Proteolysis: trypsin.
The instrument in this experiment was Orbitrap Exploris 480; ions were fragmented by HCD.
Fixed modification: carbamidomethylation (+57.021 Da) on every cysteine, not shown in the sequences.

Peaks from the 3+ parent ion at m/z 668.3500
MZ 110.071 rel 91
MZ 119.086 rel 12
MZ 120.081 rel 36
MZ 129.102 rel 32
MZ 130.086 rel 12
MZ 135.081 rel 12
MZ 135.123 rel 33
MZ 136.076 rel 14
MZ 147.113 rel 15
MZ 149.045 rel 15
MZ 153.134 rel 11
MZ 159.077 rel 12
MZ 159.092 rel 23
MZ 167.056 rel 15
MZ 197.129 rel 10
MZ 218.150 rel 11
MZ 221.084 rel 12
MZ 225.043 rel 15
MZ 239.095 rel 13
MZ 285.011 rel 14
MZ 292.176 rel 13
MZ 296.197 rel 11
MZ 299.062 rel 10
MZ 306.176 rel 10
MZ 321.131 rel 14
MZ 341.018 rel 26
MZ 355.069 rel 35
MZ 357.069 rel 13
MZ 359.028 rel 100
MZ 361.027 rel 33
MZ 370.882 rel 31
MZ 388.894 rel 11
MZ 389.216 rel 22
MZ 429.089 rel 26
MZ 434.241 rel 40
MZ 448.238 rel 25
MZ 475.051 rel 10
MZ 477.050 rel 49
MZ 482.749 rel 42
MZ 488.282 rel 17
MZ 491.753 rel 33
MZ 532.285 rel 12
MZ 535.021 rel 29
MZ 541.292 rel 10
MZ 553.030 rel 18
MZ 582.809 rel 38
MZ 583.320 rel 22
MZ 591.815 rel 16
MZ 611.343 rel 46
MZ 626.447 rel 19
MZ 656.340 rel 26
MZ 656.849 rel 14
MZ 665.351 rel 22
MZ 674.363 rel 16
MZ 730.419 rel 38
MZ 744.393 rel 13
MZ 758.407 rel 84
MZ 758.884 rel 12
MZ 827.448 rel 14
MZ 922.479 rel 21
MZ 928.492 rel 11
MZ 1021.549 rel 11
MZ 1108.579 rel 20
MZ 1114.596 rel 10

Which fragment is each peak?
147.11  y1 +K
218.15  y2 +A
389.22  y4 +GN
488.28  y5 +V
674.36  y6 +W
922.48  y8 +TF
1021.55  y9 +V
1108.58  y10 +S
611.34  b5
306.18  b5^2+
758.41  b6 +F
448.24  b7^2+ +H
491.75  b8^2+ +S
541.29  b9^2+ +V
591.82  b10^2+ +T
665.35  b11^2+ +F
129.10  y1-H2O
130.09  y1-NH3
482.75  b8-H2O^2+
532.29  b9-H2O^2+
582.81  b10-H2O^2+
656.34  b11-H2O^2+
730.42  a6
110.07  Imm-H
120.08  Imm-F
159.09  Imm-W

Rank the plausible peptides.
GRFLHFHSVTFWVGNAK
Match confidence: near certain

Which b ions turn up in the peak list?
b5, b6, b7, b8, b9, b10 and b11.

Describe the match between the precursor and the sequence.
The computed m/z is 668.3515; the error is therefore -2.2 ppm.